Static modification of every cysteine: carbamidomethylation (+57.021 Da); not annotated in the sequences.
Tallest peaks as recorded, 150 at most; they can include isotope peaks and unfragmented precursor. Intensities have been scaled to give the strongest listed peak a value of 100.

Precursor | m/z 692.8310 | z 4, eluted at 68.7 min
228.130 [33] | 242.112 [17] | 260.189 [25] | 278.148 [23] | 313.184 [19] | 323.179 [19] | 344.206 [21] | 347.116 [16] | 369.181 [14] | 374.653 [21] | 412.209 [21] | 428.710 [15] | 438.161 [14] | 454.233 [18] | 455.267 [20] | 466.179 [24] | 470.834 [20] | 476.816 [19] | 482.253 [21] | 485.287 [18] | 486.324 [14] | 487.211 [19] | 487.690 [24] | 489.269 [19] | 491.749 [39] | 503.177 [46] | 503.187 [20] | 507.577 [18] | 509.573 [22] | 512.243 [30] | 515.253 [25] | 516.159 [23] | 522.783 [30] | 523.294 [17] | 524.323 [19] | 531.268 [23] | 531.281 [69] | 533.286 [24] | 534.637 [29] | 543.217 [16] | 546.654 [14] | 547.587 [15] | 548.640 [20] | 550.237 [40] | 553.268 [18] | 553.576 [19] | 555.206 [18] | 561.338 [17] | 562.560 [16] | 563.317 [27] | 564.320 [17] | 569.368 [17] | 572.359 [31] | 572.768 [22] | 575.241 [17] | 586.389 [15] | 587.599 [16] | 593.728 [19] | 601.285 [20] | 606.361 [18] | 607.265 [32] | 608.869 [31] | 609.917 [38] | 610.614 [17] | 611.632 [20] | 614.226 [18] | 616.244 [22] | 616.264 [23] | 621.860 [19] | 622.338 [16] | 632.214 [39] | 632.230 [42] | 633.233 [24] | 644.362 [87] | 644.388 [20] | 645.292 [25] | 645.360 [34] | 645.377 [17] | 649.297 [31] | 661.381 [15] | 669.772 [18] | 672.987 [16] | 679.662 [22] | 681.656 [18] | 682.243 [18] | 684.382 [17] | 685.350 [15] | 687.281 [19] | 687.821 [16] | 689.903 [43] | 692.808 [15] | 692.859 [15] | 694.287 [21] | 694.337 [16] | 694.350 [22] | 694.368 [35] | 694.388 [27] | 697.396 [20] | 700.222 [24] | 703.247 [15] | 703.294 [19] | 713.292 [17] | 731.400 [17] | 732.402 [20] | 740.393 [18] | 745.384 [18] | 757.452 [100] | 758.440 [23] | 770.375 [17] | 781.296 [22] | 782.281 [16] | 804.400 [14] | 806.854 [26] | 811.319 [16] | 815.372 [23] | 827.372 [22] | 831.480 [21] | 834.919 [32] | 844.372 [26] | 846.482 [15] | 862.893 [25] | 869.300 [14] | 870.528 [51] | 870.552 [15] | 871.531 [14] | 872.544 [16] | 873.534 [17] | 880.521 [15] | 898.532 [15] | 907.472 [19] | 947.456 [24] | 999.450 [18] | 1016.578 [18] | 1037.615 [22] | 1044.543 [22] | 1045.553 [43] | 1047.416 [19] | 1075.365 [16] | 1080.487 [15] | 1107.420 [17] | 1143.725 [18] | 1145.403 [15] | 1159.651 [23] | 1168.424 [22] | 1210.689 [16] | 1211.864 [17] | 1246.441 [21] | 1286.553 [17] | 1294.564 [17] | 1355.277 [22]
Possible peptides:
* DCVGAEVENACANPAPGSVILLENLR	highly likely
Modified residues: only the fixed ones; Formula: C115H190N34O41S2; Precursor error: -11.6 ppm; Explained intensity: 16%; Order not shown by the fragments: D1-A5, V7-N13, P14-A15, P16-V19, E23-R26
Fragment ions: 503.19 is b5; 531.28 is y4; 614.23 is b6-H2O; 632.23 is b6; 633.23 is b6 M+1; 644.36 is y5; 645.36 is y5 M+1; 689.90 is y13^2; 713.29 is b7-H2O; 757.45 is y6; 870.53 is y7; 871.53 is y7 M+1; 1210.69 is y11

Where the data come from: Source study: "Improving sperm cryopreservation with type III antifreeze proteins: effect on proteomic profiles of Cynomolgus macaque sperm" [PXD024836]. The study asks how antifreeze protein III (AFP III) protects cynomolgus macaque sperm during cryopreservation. Sperm proteomes of three groups were compared: fresh sperm, sperm frozen-thawed without AFP III, and sperm frozen-thawed with 0.1 µg/ml AFP III. Digestion protease: trypsin. Data were collected on timsTOF Pro.